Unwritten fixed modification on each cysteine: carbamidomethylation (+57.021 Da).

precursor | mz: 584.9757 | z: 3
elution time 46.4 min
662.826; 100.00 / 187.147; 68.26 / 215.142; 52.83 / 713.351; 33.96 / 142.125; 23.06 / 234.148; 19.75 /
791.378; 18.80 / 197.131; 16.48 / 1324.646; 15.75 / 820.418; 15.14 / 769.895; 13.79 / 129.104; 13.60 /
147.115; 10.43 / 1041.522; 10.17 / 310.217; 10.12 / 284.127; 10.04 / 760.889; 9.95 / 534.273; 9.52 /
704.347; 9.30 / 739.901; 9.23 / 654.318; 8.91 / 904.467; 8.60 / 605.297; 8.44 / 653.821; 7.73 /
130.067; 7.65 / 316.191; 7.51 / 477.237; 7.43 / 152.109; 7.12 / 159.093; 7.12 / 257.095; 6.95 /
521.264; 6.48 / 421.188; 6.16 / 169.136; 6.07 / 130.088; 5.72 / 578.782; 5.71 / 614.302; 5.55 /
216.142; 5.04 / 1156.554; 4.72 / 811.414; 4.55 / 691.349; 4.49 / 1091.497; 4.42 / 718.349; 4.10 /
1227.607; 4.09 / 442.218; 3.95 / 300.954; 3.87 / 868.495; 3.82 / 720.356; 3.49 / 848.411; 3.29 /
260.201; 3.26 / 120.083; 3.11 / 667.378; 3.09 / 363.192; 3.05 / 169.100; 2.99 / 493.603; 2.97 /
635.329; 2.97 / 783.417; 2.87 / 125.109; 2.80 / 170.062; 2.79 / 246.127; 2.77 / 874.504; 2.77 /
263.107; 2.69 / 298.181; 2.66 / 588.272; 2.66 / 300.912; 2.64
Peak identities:
m/z 129.104: y1-H2O
m/z 130.088: y1-NH3
m/z 147.115: y1
m/z 159.093: immonium W
m/z 169.100: internal PA
m/z 187.147: a2
m/z 197.131: b2-H2O
m/z 215.142: b2
m/z 234.148: y2
m/z 284.127: internal PAD
m/z 298.181: internal TLT-H2O
m/z 310.217: b3-H2O
m/z 316.191: internal TLT
m/z 363.192: y3
m/z 421.188: internal PADH
m/z 477.237: y4
m/z 521.264: y8++
m/z 534.273: internal PADHL
m/z 578.782: y9++
m/z 588.272: y5-NH3
m/z 605.297: y5
m/z 614.302: y10++
m/z 653.821: y11-H2O++
m/z 654.318: y11-NH3++
m/z 662.826: y11++
m/z 704.347: y12-H2O++
m/z 713.351: y12++
m/z 720.356: internal PADHLW
m/z 760.889: y13-H2O++
m/z 769.895: y13++
m/z 791.378: y6
m/z 811.414: y14-H2O++
m/z 820.418: y14++
m/z 904.467: y7
m/z 1041.522: y8
m/z 1156.554: y9
m/z 1324.646: y11
Match: ITLTPADHLWQNESK, probability 99%
Mods: none; Molecular formula: C78H121N21O25; Calculated monoisotopic mass: 1751.8842 Da; Backbone bonds with an ion: 14 of 14; Residues the ladder does not order: none

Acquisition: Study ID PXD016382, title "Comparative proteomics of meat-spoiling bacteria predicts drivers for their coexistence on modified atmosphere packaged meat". Experimental condition: material: bacterial cells; medium: meat simulation medium; time: exponential growth phase. Digestion protease: trypsin. These are HCD spectra acquired on Q Exactive HF-X.